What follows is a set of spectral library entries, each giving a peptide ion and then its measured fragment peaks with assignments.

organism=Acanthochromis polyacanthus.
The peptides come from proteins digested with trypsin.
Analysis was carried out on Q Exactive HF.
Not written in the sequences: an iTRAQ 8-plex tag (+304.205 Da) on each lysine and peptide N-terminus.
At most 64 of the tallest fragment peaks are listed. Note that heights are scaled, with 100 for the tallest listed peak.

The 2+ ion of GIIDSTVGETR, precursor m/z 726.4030
(110.071, 9)
(112.087, 7) [imm(R-NH3)]
(139.086, 17)
(141.093, 11)
(141.102, 16)
(143.100, 32)
(145.100, 7)
(145.110, 29)
(147.108, 27)
(149.116, 15)
(157.097, 10)
(158.080, 7)
(158.093, 8) [y1-NH3]
(159.104, 10)
(160.088, 32)
(161.110, 30)
(162.094, 21)
(163.098, 37)
(163.111, 6)
(165.117, 19)
(166.102, 29)
(172.124, 26)
(175.119, 52) [y1]
(187.090, 5)
(201.183, 100)
(203.183, 18)
(205.190, 27)
(219.193, 52)
(221.194, 11)
(223.201, 12)
(259.093, 9)
(259.139, 11) [y2-NH3]
(262.151, 50)
(276.166, 51) [y2]
(305.210, 21) [intact tag]
(323.220, 6)
(362.231, 47) [b1]
(390.299, 5)
(418.293, 21)
(420.237, 5)
(447.320, 18) [a2]
(451.314, 13)
(462.231, 6) [y4]
(475.317, 27) [b2]
(588.402, 9) [b3]
(703.428, 18) [b4]
(749.379, 50) [y7]
(864.403, 13) [y8]
(873.490, 5) [b6-H2O]
(977.490, 23) [y9]
(1032.540, 5)
(1033.492, 10)
(1090.577, 9) [y10]
(1129.590, 5)
(1146.589, 24)
(1147.593, 88)
(1176.637, 5) [b9]
(1232.595, 6)
(1233.615, 17)
(1289.691, 5)
(1290.694, 6)
(1303.689, 7)
(1307.700, 14)
(1311.711, 10)
Confidence in the match: confident

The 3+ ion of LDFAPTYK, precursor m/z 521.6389
(101.088, 4)
(102.055, 10)
(104.053, 4)
(110.072, 43)
(129.102, 5)
(136.076, 54) [imm(Y)]
(139.087, 20)
(141.092, 6)
(141.103, 29)
(143.100, 47)
(145.110, 52)
(147.107, 33)
(149.117, 22)
(153.109, 25)
(157.097, 9)
(159.104, 4)
(160.088, 4)
(161.111, 19)
(163.098, 4)
(165.117, 10)
(169.133, 14)
(171.113, 24)
(181.097, 10)
(183.149, 4)
(197.129, 11)
(199.108, 25)
(201.183, 100)
(203.184, 16)
(205.190, 31)
(219.194, 65)
(221.103, 4)
(221.194, 12)
(223.201, 26)
(227.102, 6)
(233.129, 30)
(247.108, 4)
(267.109, 6)
(304.264, 5)
(304.302, 4)
(305.210, 50) [intact tag]
(376.241, 4)
(388.283, 4)
(390.299, 4) [a1]
(404.278, 49)
(418.293, 30) [b1]
(419.252, 10)
(451.316, 93) [y1]
(475.315, 11)
(491.291, 4)
(518.323, 5)
(533.322, 78) [b2]
(538.345, 4)
(548.368, 15)
(609.383, 6)
(614.379, 28) [y2]
(652.397, 10) [a3]
(653.391, 4)
(680.394, 41) [b3]
(715.427, 14) [y3]
(723.436, 4) [a4]
(725.414, 12)
(751.433, 27) [b4]
(781.436, 5)
(812.483, 12) [y4]
Confidence in the match: confident

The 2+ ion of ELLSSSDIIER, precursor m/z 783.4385
(102.055, 4) [imm(E)]
(112.087, 9) [imm(R-NH3)]
(139.086, 17)
(141.092, 4)
(141.094, 4)
(141.103, 17)
(143.100, 27)
(145.110, 27)
(147.108, 24)
(149.116, 16)
(157.097, 7)
(157.109, 3) [y1-H2O]
(158.093, 10) [y1-NH3]
(161.111, 18)
(162.095, 4)
(163.098, 5)
(163.111, 3)
(165.118, 10)
(175.119, 100) [y1]
(187.090, 4)
(188.151, 4)
(191.108, 3)
(201.183, 84)
(203.183, 13)
(205.191, 26)
(219.194, 38)
(221.194, 9)
(223.202, 16)
(226.119, 4)
(246.155, 8)
(272.172, 4)
(287.134, 9) [y2-NH3]
(304.161, 7) [y2]
(304.225, 4)
(305.211, 15) [intact tag]
(404.280, 8)
(406.258, 11) [a1]
(417.246, 3) [y3]
(418.295, 9)
(434.253, 87) [b1]
(442.219, 8)
(451.315, 11)
(519.341, 9) [a2]
(530.330, 52) [y4]
(547.339, 31) [b2]
(660.423, 17) [b3]
(732.373, 4)
(747.456, 3) [b4]
(819.419, 7) [y7]
(906.453, 31) [y8]
(1019.535, 27) [y9]
(1036.539, 20) [b7]
(1132.624, 31) [y10]
(1149.614, 10)
(1163.555, 4)
(1243.643, 4)
(1244.641, 9)
(1260.596, 8)
(1261.662, 55)
(1347.670, 9)
(1403.747, 4)
(1417.758, 3)
(1418.749, 4)
(1421.767, 11)
Confidence in the match: confident

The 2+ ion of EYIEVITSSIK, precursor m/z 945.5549
(136.075, 6) [imm(Y)]
(139.086, 17)
(141.093, 5)
(141.103, 19)
(143.100, 31)
(145.110, 31)
(147.108, 27)
(149.116, 18)
(157.097, 5)
(159.103, 4)
(161.111, 15)
(162.094, 2)
(163.097, 4)
(165.118, 8)
(175.119, 10)
(188.110, 7)
(188.151, 4)
(201.183, 100)
(203.183, 15)
(205.190, 33)
(219.194, 63)
(221.194, 11)
(223.201, 21)
(233.131, 4)
(251.143, 10)
(257.092, 7)
(304.227, 5)
(305.210, 23) [intact tag]
(406.256, 8) [a1]
(418.295, 19)
(433.251, 6)
(434.253, 77) [b1]
(450.313, 4)
(451.315, 62) [y1]
(531.376, 5)
(564.402, 10) [y2]
(569.319, 13) [a2]
(597.316, 49) [b2]
(651.430, 10) [y3]
(682.408, 8) [a3]
(710.402, 27) [b3]
(738.461, 12) [y4]
(811.442, 4) [a4]
(839.436, 44) [b4]
(876.501, 5)
(937.494, 5)
(938.510, 43) [b5]
(952.597, 14) [y6]
(1051.607, 28) [b6]
(1134.626, 4) [b7-H2O]
(1152.638, 9) [b7]
(1180.723, 9) [y8]
(1181.702, 4)
(1203.636, 2)
(1221.655, 3) [b8-H2O]
(1290.688, 2)
(1293.776, 5) [y9]
(1308.688, 6) [b9-H2O]
(1309.668, 4)
(1421.774, 2) [b10-H2O]
(1456.835, 7) [y10]
(1584.888, 9)
(1585.901, 24)
(1671.911, 4)
Confidence in the match: confident

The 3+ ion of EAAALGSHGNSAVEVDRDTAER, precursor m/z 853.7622
(110.072, 27) [imm(H)]
(112.087, 8) [imm(R-NH3)]
(138.055, 6)
(139.087, 23)
(141.093, 7)
(141.103, 18)
(143.100, 32)
(145.110, 35)
(147.108, 23)
(149.116, 20)
(157.097, 7)
(160.088, 13)
(161.111, 16)
(162.095, 8)
(163.098, 16)
(165.118, 10)
(166.102, 8)
(175.119, 98) [y1]
(201.183, 98)
(203.184, 18)
(205.190, 40)
(219.194, 66)
(221.194, 12)
(223.201, 26)
(305.209, 22)
(323.220, 15)
(374.190, 36) [y6++]
(406.257, 9) [a1]
(433.251, 7)
(434.252, 100) [b1]
(451.315, 14)
(476.246, 76) [y4]
(477.257, 13)
(481.240, 11) [y8++]
(505.291, 49) [b2]
(548.342, 6) [a3]
(573.274, 7)
(576.329, 38) [b3]
(591.274, 12) [y5]
(647.364, 34) [b4]
(730.368, 7)
(747.376, 20) [y6]
(760.459, 16) [b5]
(817.473, 9) [b6]
(828.409, 7)
(848.092, 14) [p-NH3+++]
(859.467, 6)
(900.419, 13) [y17++]
(904.499, 8) [b7]
(956.965, 12) [y18++]
(992.475, 12) [y19++]
(1027.995, 12) [y20++]
(1028.496, 17) [y20++ isotope]
(1029.027, 7)
(1042.513, 12) [b18++]
(1055.031, 6)
(1063.514, 30) [y21++]
(1073.533, 6)
(1119.040, 11)
(1128.041, 42)
(1129.588, 15)
(1171.048, 8)
(1208.092, 9)
(1209.133, 6)
Confidence in the match: confident